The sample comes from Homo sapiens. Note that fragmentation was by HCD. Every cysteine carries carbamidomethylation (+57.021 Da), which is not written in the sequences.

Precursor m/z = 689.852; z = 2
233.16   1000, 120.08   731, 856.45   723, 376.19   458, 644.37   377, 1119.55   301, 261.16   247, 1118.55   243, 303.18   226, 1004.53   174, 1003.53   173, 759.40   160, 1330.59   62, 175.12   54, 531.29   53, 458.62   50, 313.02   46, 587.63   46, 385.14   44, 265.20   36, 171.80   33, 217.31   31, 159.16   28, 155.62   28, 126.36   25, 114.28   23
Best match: FIDFPDLVEQR
Probability correct: 99%
Next best: none
Mods: none
Explained intensity: 92%
Source protein: Terminal nucleotidyltransferase 5B (TENT5B, Q96A09)
Position in protein: 310-320
Organism: Homo sapiens
Neutral mass: 1377.689 Da
Ion assignments: y1 = 175.12, y2 = 303.18, y4 = 531.29, y5 = 644.37, y6 = 759.40, y7 = 856.45, y8 = 1003.53, y9 = 1118.55, b2 = 261.16, b3 = 376.19, a2 = 233.16, imm(F) = 120.08, y8 iso1 = 1004.53, y9 iso1 = 1119.55